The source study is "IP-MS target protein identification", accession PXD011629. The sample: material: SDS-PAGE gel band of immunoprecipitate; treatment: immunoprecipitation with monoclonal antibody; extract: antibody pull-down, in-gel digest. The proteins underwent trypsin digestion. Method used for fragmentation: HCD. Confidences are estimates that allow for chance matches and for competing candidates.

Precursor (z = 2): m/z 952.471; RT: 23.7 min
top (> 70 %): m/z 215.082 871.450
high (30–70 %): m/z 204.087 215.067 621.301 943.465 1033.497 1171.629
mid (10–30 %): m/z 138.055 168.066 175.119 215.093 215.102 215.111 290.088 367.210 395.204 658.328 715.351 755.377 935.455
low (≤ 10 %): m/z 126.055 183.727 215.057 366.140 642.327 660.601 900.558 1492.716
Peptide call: SLGHPEPLSN(deam)GRPQGNSR
Reliability: very likely
Could also be: nothing close
Mods: deamidation on N10; Elemental formula: C78H126N28O28; Intensity explained: 45%; Cleavages seen: 5 of 17; Protein: Presenilin-1 (PSEN1, P49768); Species: Homo sapiens; Residues whose order the peaks leave open: S1-H4, P5-E6, P7-N10, G11-R12, P13-S17
Assigned peaks: y1+ (175.119), a4+ (367.210), b4+ (395.204), b6+ (621.301), y12++ (642.327), y6+ (658.328), y14++ (755.377), y8+ (871.450), parent-H2O++ (943.465), b10+ (1033.497), y14-NH3+ (1492.716)